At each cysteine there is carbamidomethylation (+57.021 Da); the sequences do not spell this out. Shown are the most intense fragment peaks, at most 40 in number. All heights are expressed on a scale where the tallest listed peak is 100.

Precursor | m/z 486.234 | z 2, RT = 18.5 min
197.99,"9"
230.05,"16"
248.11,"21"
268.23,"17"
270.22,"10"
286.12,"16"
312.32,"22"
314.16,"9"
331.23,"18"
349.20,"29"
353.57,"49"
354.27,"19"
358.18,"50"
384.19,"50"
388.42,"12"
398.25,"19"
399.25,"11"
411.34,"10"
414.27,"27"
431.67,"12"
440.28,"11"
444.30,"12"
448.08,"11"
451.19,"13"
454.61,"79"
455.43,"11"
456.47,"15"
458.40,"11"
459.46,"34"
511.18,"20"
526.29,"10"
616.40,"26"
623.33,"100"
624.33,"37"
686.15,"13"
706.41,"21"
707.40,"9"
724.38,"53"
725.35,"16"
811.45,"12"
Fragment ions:
* 268.23 = y2 +IK(+8)
* 526.29 = y4 +EE
* 623.33 = y5 +P
* 312.32 = y5++
* 724.38 = y6 +T
* 811.45 = y7 +S
* 248.11 = b2 +CS
* 349.20 = b3 +T
* 706.41 = y6-H2O
* 230.05 = b2-H2O
* 624.33 = y5 iso1
* 725.35 = y6 iso1
First choice: CSTPEEIK(+8) (prob. 0.99)
Mods: a heavy SILAC label on K8
Chemical formula: C33[13C]6H66N8[15N]2O16S
Source protein: Destrin (DSTN, P60981)
Measured neutral mass: 970.453 Da

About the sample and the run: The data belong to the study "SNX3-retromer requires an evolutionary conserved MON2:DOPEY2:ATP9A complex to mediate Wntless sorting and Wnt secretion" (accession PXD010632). Species sampled: Homo sapiens. SILAC-labelled (light/medium/heavy) RPE-1 cells lysed in NP40 buffer; GFP nanotrap immunoisolation; pooled beads eluted in LDS buffer; SDS-PAGE separation; LC-MS/MS on LTQ Orbitrap Velos. The sample: strain: RPE-1; material: cell lysate; extract: GFP nanotrap immunoprecipitation; silac channels: GFP (light), GFP-SNX3 (medium), GFP-SNX12 (heavy). Proteins were subjected to digestion with trypsin. Spectra were recorded on LTQ Orbitrap Velos using CID fragmentation. Fragments were measured at unit resolution, so match them within 0.5 m/z.